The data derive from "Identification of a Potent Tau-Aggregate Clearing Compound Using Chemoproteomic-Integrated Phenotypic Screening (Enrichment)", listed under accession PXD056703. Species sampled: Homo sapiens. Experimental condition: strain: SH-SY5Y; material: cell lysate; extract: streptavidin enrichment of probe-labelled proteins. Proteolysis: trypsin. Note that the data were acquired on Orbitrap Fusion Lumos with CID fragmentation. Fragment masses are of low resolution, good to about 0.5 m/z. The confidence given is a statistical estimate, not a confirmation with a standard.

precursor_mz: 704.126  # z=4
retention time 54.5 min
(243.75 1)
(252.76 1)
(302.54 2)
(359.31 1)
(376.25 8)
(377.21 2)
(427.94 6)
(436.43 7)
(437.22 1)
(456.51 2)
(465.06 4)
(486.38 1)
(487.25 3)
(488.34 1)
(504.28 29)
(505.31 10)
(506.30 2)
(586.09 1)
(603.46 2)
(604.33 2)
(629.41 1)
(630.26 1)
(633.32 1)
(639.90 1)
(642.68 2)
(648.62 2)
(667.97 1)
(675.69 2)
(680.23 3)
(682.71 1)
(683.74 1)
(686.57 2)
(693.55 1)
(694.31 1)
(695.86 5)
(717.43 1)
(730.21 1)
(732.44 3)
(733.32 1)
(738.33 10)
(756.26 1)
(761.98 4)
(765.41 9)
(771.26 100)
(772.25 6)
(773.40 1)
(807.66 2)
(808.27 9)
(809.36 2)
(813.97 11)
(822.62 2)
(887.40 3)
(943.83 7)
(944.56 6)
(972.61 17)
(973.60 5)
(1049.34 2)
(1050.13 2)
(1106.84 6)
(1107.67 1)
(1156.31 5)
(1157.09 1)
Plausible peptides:
- VLQHYQESDK[TMT6plex]GEELGPGNVQK[TMT6plex] 0.99
Modifications: a TMT 6/10/11-plex tag on K10 and a TMT 6/10/11-plex tag on K21
Chemical formula: C117[13C]8H199N31[15N]2O40
Calculated mass: 2812.4761 Da
Share of listed intensity explained: 24%
Bond coverage: 7 of 20
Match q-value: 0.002
Source protein: Mitochondrial carrier homolog 2 (MTCH2, Q9Y6C9)
Organism: Homo sapiens
Precursor neutral mass: 2812.475 Da
Residues whose order the peaks leave open: V1-E12, P16-N18
Assignments: y1 (376.25), y1+i (377.21), y6^2 (436.43), y7^2 (465.06), y2-NH3 (487.25), y2-NH3+i (488.34), y2 (504.28), y2+i (505.31), y3 (603.46), b12^2 (822.62), b13^2 (887.40), b14^2 (943.83)